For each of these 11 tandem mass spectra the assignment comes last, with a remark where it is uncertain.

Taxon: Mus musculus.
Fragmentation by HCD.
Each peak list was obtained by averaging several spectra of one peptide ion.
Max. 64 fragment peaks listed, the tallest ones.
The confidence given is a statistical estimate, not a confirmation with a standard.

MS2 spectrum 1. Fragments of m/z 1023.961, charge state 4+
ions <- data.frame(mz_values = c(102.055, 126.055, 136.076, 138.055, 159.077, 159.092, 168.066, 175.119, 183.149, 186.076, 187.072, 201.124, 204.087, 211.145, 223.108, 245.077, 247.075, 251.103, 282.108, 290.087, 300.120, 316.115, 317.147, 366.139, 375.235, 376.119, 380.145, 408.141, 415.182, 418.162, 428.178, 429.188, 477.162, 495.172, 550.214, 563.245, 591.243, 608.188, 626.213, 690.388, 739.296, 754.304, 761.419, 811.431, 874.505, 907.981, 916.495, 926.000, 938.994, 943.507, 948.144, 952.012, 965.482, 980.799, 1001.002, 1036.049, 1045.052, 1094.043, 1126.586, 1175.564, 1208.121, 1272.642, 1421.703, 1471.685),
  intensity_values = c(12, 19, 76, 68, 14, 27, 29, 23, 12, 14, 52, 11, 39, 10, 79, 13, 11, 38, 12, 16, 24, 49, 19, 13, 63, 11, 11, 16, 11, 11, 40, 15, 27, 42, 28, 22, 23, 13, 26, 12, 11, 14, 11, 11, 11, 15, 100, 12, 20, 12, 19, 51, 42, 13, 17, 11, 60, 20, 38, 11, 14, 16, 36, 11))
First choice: (itraq4)-EDM(ox)IGEEVPPDQY(ph)YWAPLAQHERGS(ph)LASLDSLR
Probability correct: 0.75
Alternative assignments: (itraq4)-EDM(ox)IGEEVPPDQYY(ph)WAPLAQHERGS(ph)LASLDSLR (prob. 0.10)
Protein: Catenin delta-1 (Ctnnd1, P30999)
Protein's organism: Mus musculus
Marked peaks (first sequence): 102.055 is imm E, 136.076 is imm Y, 159.092 is imm W, 175.119 is y1, 316.115 is int(GEE), 375.235 is y3, 415.182 is int(GEEV), 690.388 is y6, 761.419 is y7, 811.431 is y15-H3PO4++, 874.505 is y8, 916.495 is y17-H3PO4++, 952.012 is y18-H3PO4++, 965.482 is y17++, 1001.002 is y18++, 1045.052 is y19-H3PO4++, 1094.043 is y19++, 1126.586 is y20-H3PO4++, 1175.564 is y20++

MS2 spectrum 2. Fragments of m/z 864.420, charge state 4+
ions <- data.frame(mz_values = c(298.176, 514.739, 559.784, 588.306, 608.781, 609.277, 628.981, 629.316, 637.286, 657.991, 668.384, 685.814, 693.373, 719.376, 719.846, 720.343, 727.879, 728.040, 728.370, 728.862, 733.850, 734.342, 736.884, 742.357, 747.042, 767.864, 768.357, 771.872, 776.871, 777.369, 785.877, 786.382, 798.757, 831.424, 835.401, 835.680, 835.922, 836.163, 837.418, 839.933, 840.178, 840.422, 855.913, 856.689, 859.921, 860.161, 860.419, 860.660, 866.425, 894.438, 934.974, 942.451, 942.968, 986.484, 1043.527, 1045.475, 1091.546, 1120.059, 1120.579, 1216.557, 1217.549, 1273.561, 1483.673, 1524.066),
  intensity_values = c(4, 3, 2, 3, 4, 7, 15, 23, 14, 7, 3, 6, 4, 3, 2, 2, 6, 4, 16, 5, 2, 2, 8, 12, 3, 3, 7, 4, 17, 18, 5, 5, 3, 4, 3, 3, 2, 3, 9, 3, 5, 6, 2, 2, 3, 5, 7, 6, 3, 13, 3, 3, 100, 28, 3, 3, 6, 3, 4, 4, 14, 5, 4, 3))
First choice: (itraq4)-RESLTS(ph)FGNGPLSPGGPSK(itraq4)PGGGGGGPGSSSTSR
Probability correct: 0.45
Alternative assignments: (itraq4)-RESLT(ph)SFGNGPLSPGGPSK(itraq4)PGGGGGGPGSSSTSR (prob. 0.25); (itraq4)-RES(ph)LTSFGNGPLSPGGPSK(itraq4)PGGGGGGPGSSSTSR (prob. 0.20)
Protein: Inositol 1,4,5-trisphosphate-gated calcium channel ITPR1 (Itpr1, P11881)
Protein's organism: Mus musculus
Marked peaks (first sequence): 298.176 is int(PLS), 514.739 is b7-NH3++, 559.784 is b9-H3PO4++, 588.306 is b10-H3PO4++, 608.781 is b9++, 609.277 is y15++, 628.981 is y21+++, 629.316 is y21+++ 13C, 637.286 is b10++, 657.991 is y22+++, 668.384 is int(PGGPSK(itraq4)), 685.814 is b11++, 693.373 is b12-H3PO4++, 728.040 is y24+++, 733.850 is b12-NH3++, 734.342 is b12-NH3++ 13C, 736.884 is b13-H3PO4++, 742.357 is b12++, 747.042 is y25+++, 776.871 is b13-H2O++, 777.369 is b13-NH3++, 785.877 is b13++, 786.382 is b13++ 13C, 835.401 is y9, 837.418 is y18++, 839.933 is parent-H3PO4++++, 840.178 is parent-H3PO4++++ 13C, 840.422 is parent-H3PO4++++ 13C2, 859.921 is parent-H2O++++, 860.161 is parent-NH3++++, 860.419 is parent-NH3++++ 13C, 860.660 is parent-NH3++++ 13C2, 894.438 is y20++, 942.451 is y30+++, 942.968 is y21++, 986.484 is y22++, 1045.475 is b7, 1091.546 is y24++, 1120.059 is y25++, 1120.579 is y25++ 13C, 1216.557 is b9, 1217.549 is y15, 1273.561 is b10

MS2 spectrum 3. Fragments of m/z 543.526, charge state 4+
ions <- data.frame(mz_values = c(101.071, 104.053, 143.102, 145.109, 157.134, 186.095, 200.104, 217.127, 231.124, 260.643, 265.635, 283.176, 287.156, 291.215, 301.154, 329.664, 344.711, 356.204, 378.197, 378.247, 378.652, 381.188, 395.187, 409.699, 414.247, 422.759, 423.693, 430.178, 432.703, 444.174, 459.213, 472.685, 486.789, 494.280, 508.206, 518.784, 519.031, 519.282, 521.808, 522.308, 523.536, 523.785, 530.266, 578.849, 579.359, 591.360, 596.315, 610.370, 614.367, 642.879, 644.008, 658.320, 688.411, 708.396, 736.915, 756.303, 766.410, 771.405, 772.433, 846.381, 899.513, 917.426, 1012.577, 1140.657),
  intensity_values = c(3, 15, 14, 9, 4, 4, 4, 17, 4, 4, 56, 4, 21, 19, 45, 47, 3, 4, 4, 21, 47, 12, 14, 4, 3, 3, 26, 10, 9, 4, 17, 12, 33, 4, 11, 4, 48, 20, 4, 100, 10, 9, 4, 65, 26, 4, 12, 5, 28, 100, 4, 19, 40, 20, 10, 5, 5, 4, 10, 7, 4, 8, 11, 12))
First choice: (itraq4)-RC(cam)S(ph)AGMGALAQRPGGVSK(itraq4)
Probability correct: 0.99
Mods: an iTRAQ 4-plex tag on the N-terminus, carbamidomethylation on C2, phosphorylation on S3 and an iTRAQ 4-plex tag on K18
Formula: C80[13C]6H152N29[15N]2O28PS2
Cleavages seen: 14 of 17
Protein: BTB/POZ domain-containing protein KCTD5 (Kctd5, Q8VC57)
Protein's organism: Mus musculus
Marked peaks: 101.071 is imm Q, 104.053 is imm M, 145.109 is cleaved tag, 200.104 is int(AQ), 231.124 is b2++, 265.635 is b3-H3PO4++, 291.215 is y1, 301.154 is b4-H3PO4++, 329.664 is b5-H3PO4++, 344.711 is y6++, 356.204 is int(AQR), 378.247 is y2, 378.652 is b5++, 395.187 is b6-H3PO4++, 414.247 is y7-NH3++, 422.759 is y7++, 423.693 is b7-H3PO4++, 444.174 is b6++, 459.213 is b8-H3PO4++, 472.685 is b7++, 486.789 is y8++, 508.206 is b8++, 519.031 is parent-H3PO4++++, 519.282 is parent-H3PO4++++ 13C, 522.308 is y9++, 530.266 is b3-H3PO4, 578.849 is y10++, 579.359 is y10++ 13C, 591.360 is y5, 614.367 is y11++, 642.879 is y12++, 658.320 is b5-H3PO4, 688.411 is y6, 708.396 is y13++, 736.915 is y14++, 756.303 is b5, 772.433 is y15++, 846.381 is b7-H3PO4, 917.426 is b8-H3PO4

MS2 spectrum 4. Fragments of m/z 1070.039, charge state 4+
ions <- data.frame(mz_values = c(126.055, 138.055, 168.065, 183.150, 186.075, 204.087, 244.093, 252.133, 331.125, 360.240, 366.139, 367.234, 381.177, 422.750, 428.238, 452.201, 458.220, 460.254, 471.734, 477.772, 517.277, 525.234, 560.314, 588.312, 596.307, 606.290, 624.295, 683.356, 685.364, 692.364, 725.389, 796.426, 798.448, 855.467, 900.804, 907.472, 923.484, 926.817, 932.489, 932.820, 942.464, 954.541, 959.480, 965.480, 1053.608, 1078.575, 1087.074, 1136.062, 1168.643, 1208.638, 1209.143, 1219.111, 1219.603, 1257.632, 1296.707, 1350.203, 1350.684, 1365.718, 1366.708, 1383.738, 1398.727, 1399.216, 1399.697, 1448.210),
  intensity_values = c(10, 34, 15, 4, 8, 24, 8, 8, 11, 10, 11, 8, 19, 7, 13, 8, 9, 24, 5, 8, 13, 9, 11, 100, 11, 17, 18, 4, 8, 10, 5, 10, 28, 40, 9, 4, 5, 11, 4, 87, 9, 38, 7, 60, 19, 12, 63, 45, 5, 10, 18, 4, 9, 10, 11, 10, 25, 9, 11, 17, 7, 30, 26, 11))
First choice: (itraq4)-SLDGAPIGVVDQSPPGEGSVPGPGVISYTTIQDGRRDS(ph)K(itraq4)
Probability correct: 0.99
Mods: an iTRAQ 4-plex tag on the N-terminus, phosphorylation on S38 and an iTRAQ 4-plex tag on K39
Formula: C175[13C]6H295N50[15N]2O65P
Cleavages seen: 20 of 38
Protein: Band 4.1-like protein 2 (Epb41l2, O70318)
Protein's organism: Mus musculus
Marked peaks: 244.093 is int(DQ), 252.133 is int(PPG), 331.125 is int(DQS), 360.240 is y2-H3PO4, 367.234 is int(PIGV), 381.177 is int(PPGE), 422.750 is y6-H3PO4++, 428.238 is int(RRD), 458.220 is y2, 460.254 is b3, 471.734 is y6++, 517.277 is b4, 525.234 is int(PPGEGS), 560.314 is a5, 588.312 is b5, 685.364 is b6, 725.389 is y18+++, 798.448 is b7, 855.467 is b8, 900.804 is y24+++, 923.484 is y14-H2O++, 932.489 is y14++, 942.464 is y6, 954.541 is b9, 965.480 is y26+++, 1053.608 is b10, 1078.575 is y18-H2O++, 1087.074 is y19-H3PO4++, 1136.062 is y19++, 1168.643 is b11, 1208.638 is y22-H3PO4++, 1209.143 is y22-H3PO4++ 13C, 1257.632 is y22++, 1296.707 is b12, 1350.203 is y25-H3PO4++, 1350.684 is y24++, 1365.718 is b13-H2O, 1366.708 is b13-NH3, 1383.738 is b13, 1398.727 is y26-H3PO4++, 1399.216 is y25++, 1399.697 is y10

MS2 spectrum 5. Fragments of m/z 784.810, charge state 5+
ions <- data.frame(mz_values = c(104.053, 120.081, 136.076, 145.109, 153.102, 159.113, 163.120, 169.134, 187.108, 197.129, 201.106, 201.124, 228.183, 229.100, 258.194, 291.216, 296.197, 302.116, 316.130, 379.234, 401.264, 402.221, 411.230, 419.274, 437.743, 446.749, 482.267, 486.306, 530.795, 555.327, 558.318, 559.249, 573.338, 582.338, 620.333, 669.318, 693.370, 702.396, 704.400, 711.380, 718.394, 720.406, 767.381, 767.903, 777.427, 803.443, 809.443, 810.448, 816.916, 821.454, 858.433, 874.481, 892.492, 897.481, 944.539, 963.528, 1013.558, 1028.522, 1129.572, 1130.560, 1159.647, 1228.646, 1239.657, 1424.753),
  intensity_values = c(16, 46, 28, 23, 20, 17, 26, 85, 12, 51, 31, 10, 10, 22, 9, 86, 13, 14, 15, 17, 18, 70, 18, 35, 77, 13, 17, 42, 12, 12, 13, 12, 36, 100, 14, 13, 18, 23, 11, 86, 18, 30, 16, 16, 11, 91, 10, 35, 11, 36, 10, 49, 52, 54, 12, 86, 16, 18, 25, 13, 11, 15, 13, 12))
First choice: (itraq4)-ILDSFTAAPVPMSTAALK(itraq4)S(ph)PEPVVTMSVEYQK(itraq4)
Probability correct: 0.65
Alternative assignments: (itraq4)-ILDSFTAAPVPMS(ph)TAALK(itraq4)SPEPVVTMSVEYQK(itraq4) (prob. 0.25); (itraq4)-ILDSFTAAPVPMST(ph)AALK(itraq4)SPEPVVTMSVEYQK(itraq4) (prob. 0.10)
Protein: Protein SON (Son, Q9QX47)
Protein's organism: Mus musculus
Marked peaks (first sequence): 104.053 is imm M, 120.081 is imm F, 136.076 is imm Y, 145.109 is cleaved tag, 159.113 is int(SV-CO), 169.134 is int(PV-CO), 187.108 is int(SV), 197.129 is int(PV), 201.106 is int(PM-CO), 201.124 is int(VT), 229.100 is int(PM), 258.194 is b1, 291.216 is y1, 296.197 is int(PVV), 316.130 is int(PMS), 401.264 is y2-H2O, 419.274 is y2, 486.306 is b3, 555.327 is b4-H2O, 559.249 is int(PMSTAA), 573.338 is b4, 582.338 is y3, 693.370 is y4-H2O, 702.396 is b5-H2O, 711.380 is y4, 720.406 is b5, 803.443 is b6-H2O, 810.448 is y5, 821.454 is b6, 874.481 is b7-H2O, 892.492 is b7, 897.481 is y6, 963.528 is b8, 1028.522 is y7, 1129.572 is y8, 1130.560 is y8 13C, 1159.647 is b10, 1228.646 is y9, 1424.753 is y11

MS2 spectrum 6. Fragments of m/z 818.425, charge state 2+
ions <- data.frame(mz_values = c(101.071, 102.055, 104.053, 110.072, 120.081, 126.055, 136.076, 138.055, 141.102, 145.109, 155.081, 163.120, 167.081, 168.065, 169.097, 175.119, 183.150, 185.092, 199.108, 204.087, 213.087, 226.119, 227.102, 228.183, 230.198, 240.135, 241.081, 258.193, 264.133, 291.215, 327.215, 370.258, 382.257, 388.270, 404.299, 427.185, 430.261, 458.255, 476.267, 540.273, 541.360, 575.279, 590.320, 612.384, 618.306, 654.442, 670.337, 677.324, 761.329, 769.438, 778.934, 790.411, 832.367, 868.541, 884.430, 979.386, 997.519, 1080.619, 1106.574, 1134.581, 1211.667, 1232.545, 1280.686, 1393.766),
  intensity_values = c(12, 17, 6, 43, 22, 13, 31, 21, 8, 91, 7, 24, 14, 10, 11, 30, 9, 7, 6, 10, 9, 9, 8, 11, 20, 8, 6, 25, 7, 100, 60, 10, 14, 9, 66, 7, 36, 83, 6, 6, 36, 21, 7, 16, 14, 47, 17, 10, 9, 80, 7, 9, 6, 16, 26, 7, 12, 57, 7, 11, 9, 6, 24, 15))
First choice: (itraq4)-IS(ph)MPDVDLHIK(itraq4)
Probability correct: 0.99
Mods: an iTRAQ 4-plex tag on the N-terminus, phosphorylation on S2 and an iTRAQ 4-plex tag on K11
Formula: C64[13C]6H119N16[15N]2O22PS
Cleavages seen: 8 of 10
Marked peaks: 104.053 is imm M, 110.072 is imm H, 145.109 is cleaved tag, 185.092 is int(PD-CO), 213.087 is int(PD), 230.198 is a1, 258.193 is b1, 291.215 is y1, 327.215 is b2-H3PO4, 404.299 is y2, 427.185 is int(PDVD), 458.255 is b3-H3PO4, 540.273 is int(PDVDL), 541.360 is y3, 654.442 is y4, 670.337 is b5-H3PO4, 677.324 is int(PDVDLH), 769.438 is parent-H3PO4++, 868.541 is y6, 884.430 is b7-H3PO4, 997.519 is b8-H3PO4, 1080.619 is y8, 1134.581 is b9-H3PO4, 1211.667 is y9, 1232.545 is b9, 1280.686 is y10-H3PO4

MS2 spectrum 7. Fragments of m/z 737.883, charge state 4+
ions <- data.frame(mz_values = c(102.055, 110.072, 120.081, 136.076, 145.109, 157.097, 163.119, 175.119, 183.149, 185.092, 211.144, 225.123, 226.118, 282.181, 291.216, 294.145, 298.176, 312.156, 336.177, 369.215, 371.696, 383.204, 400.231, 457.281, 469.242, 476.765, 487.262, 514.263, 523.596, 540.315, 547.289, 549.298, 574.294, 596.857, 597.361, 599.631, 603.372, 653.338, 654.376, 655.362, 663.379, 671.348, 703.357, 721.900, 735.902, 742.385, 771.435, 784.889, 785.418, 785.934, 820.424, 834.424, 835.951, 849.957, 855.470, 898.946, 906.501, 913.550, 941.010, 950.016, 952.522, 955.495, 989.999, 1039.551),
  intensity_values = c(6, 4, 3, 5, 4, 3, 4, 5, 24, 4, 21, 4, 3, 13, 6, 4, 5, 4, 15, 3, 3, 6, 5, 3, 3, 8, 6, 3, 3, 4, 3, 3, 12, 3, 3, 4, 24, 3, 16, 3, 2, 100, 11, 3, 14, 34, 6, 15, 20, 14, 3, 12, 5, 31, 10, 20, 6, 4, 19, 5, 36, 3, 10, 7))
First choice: (itraq4)-K(itraq4)ADGPRPS(ph)LDYVELSPLAPSSPQR
Probability correct: 0.99
Mods: an iTRAQ 4-plex tag on the N-terminus, an iTRAQ 4-plex tag on K1 and phosphorylation on S8
Formula: C121[13C]6H207N34[15N]2O42P
Cleavages seen: 15 of 23
Protein: TRIO and F-actin-binding protein (Triobp, Q99KW3)
Protein's organism: Mus musculus
Marked peaks: 102.055 is imm E, 136.076 is imm Y, 145.109 is cleaved tag, 157.097 is int(SP-CO), 175.119 is y1, 183.149 is int(PL-CO), 185.092 is int(SP), 211.144 is int(PL), 226.118 is int(PQ), 282.181 is int(PLA), 298.176 is int(LSP), 336.177 is y6++, 369.215 is int(SPLA), 371.696 is y7++, 383.204 is y3-NH3, 400.231 is y3, 457.281 is b6++, 469.242 is b10+++, 476.765 is y9++, 487.262 is y4, 523.596 is b11+++, 540.315 is b8-H3PO4++, 574.294 is y5, 596.857 is b9-H3PO4++, 597.361 is b9-H3PO4++ 13C, 599.631 is b13+++, 603.372 is b3, 653.338 is y6-H2O, 654.376 is b10-H3PO4++, 671.348 is y6, 703.357 is b10++, 735.902 is b11-H3PO4++, 742.385 is y7, 784.889 is b11++, 834.424 is b12++, 849.957 is b13-H3PO4++, 855.470 is y8, 898.946 is b13++, 906.501 is b14-H3PO4++, 913.550 is b6, 950.016 is b15-H3PO4++, 952.522 is y9, 955.495 is b14++, 989.999 is b15-H2O++, 1039.551 is y10

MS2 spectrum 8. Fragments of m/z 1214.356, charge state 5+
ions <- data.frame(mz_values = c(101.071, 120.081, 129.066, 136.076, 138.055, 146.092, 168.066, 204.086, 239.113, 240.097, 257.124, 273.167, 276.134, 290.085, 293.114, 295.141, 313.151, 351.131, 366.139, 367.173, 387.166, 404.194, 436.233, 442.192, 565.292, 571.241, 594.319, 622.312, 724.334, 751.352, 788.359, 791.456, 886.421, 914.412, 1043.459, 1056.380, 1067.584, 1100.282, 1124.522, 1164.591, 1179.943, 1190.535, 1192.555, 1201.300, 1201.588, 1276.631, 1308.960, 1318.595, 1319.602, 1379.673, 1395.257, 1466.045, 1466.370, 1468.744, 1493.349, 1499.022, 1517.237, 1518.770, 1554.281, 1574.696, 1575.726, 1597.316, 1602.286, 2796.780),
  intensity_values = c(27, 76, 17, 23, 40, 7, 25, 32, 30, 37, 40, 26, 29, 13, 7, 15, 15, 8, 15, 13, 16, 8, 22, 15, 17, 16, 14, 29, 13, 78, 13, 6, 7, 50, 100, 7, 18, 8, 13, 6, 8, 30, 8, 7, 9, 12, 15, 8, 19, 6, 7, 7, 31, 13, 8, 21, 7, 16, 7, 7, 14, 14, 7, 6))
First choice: (itraq4)-QYWEYEFQQQPSQEEC(cam)EGSSLSAVFEHFALLQRDS(ph)WENIFELLFWGR
Probability correct: 0.65
Alternative assignments: (itraq4)-QYWEYEFQQQPSQEEC(cam)EGSSLS(ph)AVFEHFALLQRDSWENIFELLFWGR (prob. 0.05); (itraq4)-QYWEYEFQQQPSQEEC(cam)EGSS(ph)LSAVFEHFALLQRDSWENIFELLFWGR (prob. 0.05); (itraq4)-QYWEYEFQQQPSQEEC(cam)EGS(ph)SLSAVFEHFALLQRDSWENIFELLFWGR (prob. 0.05)
Protein: Vitronectin (Vtn, P29788)
Protein's organism: Mus musculus
Marked peaks (first sequence): 101.071 is imm Q, 120.081 is imm F, 136.076 is imm Y, 257.124 is int(QQ), 273.167 is b1, 276.134 is int(FQ), 290.085 is int(EC(cam)), 293.114 is int(EY), 295.141 is int(QPS-H2O), 313.151 is int(QPS), 404.194 is int(FQQ), 436.233 is b2, 442.192 is int(PSQE), 565.292 is y4, 571.241 is int(PSQEE), 594.319 is a3, 622.312 is b3, 751.352 is b4, 791.456 is y6, 886.421 is a5, 914.412 is b5, 1043.459 is b6, 1067.584 is y8, 1190.535 is b7, 1201.588 is y18++, 1318.595 is b8, 1466.370 is y36+++, 1517.237 is y23++, 1574.696 is b10, 1602.286 is y25++

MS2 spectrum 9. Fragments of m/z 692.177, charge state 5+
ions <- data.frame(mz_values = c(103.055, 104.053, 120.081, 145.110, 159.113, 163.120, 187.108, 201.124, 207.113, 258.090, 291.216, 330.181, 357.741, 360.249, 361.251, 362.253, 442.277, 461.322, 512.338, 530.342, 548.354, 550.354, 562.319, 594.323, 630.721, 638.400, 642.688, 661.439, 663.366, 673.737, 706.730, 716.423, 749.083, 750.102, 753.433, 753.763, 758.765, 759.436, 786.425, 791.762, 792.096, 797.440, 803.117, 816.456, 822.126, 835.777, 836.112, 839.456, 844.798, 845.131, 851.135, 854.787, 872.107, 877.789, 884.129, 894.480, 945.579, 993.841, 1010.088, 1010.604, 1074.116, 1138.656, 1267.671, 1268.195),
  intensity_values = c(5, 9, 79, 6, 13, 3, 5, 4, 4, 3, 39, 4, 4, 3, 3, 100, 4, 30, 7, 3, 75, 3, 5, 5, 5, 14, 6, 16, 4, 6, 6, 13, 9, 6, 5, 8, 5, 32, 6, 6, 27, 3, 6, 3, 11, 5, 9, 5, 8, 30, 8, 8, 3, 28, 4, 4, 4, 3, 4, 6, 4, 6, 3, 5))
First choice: (itraq4)-TK(itraq4)VHIRPK(itraq4)S(ph)WIEEQEMGSFLSVAK(itraq4)
Probability correct: 0.90
Alternative assignments: (itraq4)-T(ph)K(itraq4)VHIRPK(itraq4)SWIEEQEMGSFLSVAK(itraq4) (prob. 0.05)
Mods: an iTRAQ 4-plex tag on the N-terminus, an iTRAQ 4-plex tag on K2, an iTRAQ 4-plex tag on K8, phosphorylation on S9 and an iTRAQ 4-plex tag on K24
Formula: C142[13C]12H251N38[15N]4O43PS
Cleavages seen: 10 of 23
Protein: Cytosol aminopeptidase (Lap3, Q9CPY7)
Protein's organism: Mus musculus
Marked peaks (first sequence): 104.053 is imm M, 120.081 is imm F, 145.110 is cleaved tag, 159.113 is int(SV-CO), 187.108 is int(SV), 201.124 is int(LS), 291.216 is y1, 362.253 is y2, 461.322 is y3, 512.338 is b6++, 530.342 is y4-H2O, 548.354 is y4, 661.439 is y5, 749.083 is b14+++, 792.096 is b15+++, 835.777 is b16+++, 836.112 is b16+++ 13C, 854.787 is b17+++, 945.579 is b12-H3PO4++, 1138.656 is b15-H3PO4++

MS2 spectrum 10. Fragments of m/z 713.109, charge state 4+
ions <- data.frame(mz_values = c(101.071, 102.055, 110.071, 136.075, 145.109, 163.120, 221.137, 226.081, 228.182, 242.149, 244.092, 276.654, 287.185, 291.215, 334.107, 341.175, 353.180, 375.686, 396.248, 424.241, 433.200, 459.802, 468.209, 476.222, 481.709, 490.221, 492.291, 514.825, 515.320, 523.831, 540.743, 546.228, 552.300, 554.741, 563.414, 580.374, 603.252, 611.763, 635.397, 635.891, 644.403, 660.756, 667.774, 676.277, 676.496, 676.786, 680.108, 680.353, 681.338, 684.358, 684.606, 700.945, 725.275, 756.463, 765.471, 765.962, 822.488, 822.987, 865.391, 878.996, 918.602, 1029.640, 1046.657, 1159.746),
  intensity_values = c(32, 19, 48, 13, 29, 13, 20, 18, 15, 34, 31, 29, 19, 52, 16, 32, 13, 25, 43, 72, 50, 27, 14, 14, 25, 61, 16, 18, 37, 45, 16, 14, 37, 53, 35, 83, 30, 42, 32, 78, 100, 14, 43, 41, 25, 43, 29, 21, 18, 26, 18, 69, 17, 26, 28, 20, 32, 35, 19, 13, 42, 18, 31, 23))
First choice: (itraq4)-AAHQES(ph)DNENEIQIQNQLK(itraq4)K(itraq4)
Probability correct: 0.99
Mods: an iTRAQ 4-plex tag on the N-terminus, phosphorylation on S6, an iTRAQ 4-plex tag on K19 and an iTRAQ 4-plex tag on K20
Formula: C108[13C]9H194N34[15N]3O43P
Cleavages seen: 14 of 19
Protein: Zinc finger MYM-type protein 4 (Zmym4, A2A791)
Protein's organism: Mus musculus
Marked peaks: 101.071 is imm Q, 102.055 is imm E, 110.071 is imm H, 145.109 is cleaved tag, 226.081 is int(NE-H2O), 242.149 is int(IQ), 244.092 is int(NE), 276.654 is b4++, 287.185 is b2, 291.215 is y1, 341.175 is b5++, 375.686 is b6-H3PO4++, 396.248 is a3, 424.241 is b3, 433.200 is b7-H3PO4++, 459.802 is y5++, 490.221 is b8-H3PO4++, 515.320 is y6-NH3++, 523.831 is y6++, 552.300 is b4, 554.741 is b9-H3PO4++, 563.414 is y2, 580.374 is y7++, 611.763 is b10-H3PO4++, 635.891 is y8-NH3++, 644.403 is y8++, 660.756 is b10++, 676.496 is y3, 681.338 is b5, 700.945 is y9++, 725.275 is b11++, 756.463 is y10-H2O++, 765.471 is y10++, 765.962 is y10++ 13C, 822.488 is y11++, 822.987 is y11++ 13C, 865.391 is b7-H3PO4, 918.602 is y5, 1029.640 is y6-NH3, 1046.657 is y6, 1159.746 is y7

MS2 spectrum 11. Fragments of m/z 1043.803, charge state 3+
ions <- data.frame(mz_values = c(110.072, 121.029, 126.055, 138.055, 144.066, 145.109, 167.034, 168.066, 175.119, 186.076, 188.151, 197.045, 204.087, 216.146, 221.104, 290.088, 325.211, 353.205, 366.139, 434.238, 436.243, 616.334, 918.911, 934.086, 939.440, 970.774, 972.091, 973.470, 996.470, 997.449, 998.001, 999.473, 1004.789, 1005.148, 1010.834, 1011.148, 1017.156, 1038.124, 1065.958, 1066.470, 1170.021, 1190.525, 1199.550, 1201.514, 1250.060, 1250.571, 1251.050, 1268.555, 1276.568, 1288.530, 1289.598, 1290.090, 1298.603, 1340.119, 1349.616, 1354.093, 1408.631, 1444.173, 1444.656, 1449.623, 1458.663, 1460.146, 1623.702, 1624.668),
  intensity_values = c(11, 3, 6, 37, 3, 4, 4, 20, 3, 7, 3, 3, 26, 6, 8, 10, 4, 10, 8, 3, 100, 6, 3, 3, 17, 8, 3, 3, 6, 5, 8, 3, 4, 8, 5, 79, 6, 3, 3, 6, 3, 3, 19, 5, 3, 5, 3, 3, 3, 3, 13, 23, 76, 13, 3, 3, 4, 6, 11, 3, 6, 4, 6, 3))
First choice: (itraq4)-AHT(ph)PTPGIYMGRPTHSGGGGGGGGGGGGGGGGGGR
Probability correct: 0.65
Alternative assignments: (itraq4)-AHTPT(ph)PGIYMGRPTHSGGGGGGGGGGGGGGGGGGR (prob. 0.25)
Marked peaks (first sequence): 110.072 is imm H, 145.109 is cleaved tag, 175.119 is y1, 188.151 is a1, 216.146 is b1, 325.211 is a2, 353.205 is b2, 436.243 is b3-H3PO4, 918.911 is y25++, 972.091 is y34+++, 999.473 is b8, 1011.148 is parent-H3PO4+++, 1038.124 is parent-NH3+++, 1065.958 is y27++, 1066.470 is y27++ 13C, 1190.525 is y30-H2O++, 1199.550 is y30++, 1201.514 is y19, 1250.060 is b26++, 1250.571 is b26++ 13C, 1288.530 is y20, 1289.598 is y32-H2O++, 1290.090 is y32-NH3++, 1298.603 is y32++, 1340.119 is y33-H3PO4++, 1408.631 is y34-H3PO4++, 1449.623 is b33++, 1623.702 is y23